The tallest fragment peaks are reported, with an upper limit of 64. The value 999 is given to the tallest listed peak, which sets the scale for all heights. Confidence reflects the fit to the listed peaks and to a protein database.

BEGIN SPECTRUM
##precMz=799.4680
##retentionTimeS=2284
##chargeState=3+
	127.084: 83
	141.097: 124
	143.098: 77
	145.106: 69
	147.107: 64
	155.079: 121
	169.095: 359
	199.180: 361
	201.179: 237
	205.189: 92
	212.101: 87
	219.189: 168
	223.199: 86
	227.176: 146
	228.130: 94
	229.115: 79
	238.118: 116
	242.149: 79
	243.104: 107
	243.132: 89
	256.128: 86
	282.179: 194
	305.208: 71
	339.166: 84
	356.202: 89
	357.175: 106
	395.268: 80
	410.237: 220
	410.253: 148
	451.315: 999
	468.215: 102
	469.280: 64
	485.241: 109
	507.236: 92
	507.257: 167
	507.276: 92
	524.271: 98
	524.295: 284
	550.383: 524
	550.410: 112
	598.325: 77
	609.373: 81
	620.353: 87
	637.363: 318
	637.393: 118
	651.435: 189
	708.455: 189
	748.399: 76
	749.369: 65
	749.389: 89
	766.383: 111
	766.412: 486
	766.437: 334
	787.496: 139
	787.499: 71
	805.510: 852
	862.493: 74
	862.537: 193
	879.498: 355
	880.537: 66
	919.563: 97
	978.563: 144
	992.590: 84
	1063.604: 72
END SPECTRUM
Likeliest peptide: LIPAIQNIEIVEGSGGPGTVK[iTRAQ8plex]
Est. probability: 98%
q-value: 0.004
Source protein: Bet v I/Major latex protein domain-containing protein (Ahy_B04g070188, A0A444ZFF7)
Location: 34-54
Neutral mass: 2395.382 Da
Order not shown by the fragments: P3-A4, I5-E9, I10-E12, G13-S14
Ion assignments:
m/z 451.315: y_1
m/z 550.383: y_2
m/z 651.435: y_3
m/z 708.455: y_4
m/z 805.510: y_5
m/z 862.537: y_6
m/z 919.563: y_7
m/z 1063.604: y_9
m/z 227.176: b_2
m/z 395.268: b_4
m/z 992.590: b_9
m/z 787.499: y_5-H2O
m/z 637.363: y_11-H2O 2+
m/z 199.180: a_2
m/z 238.118: internal PGT-H2O
m/z 256.128: internal PGT
m/z 339.166: internal NIE-H2O
m/z 357.175: internal NIE
m/z 410.237: internal PAIQ
m/z 469.280: internal IQNI

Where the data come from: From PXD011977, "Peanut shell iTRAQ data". Sampled organism(s): Arachis hypogaea. The sample: run type: fraction series; material: shell; extract: high-pH reversed-phase peptide fraction; itraq channels: mixed treatment conditions. The protease used was trypsin. For these measurements the instrument was TripleTOF 5600.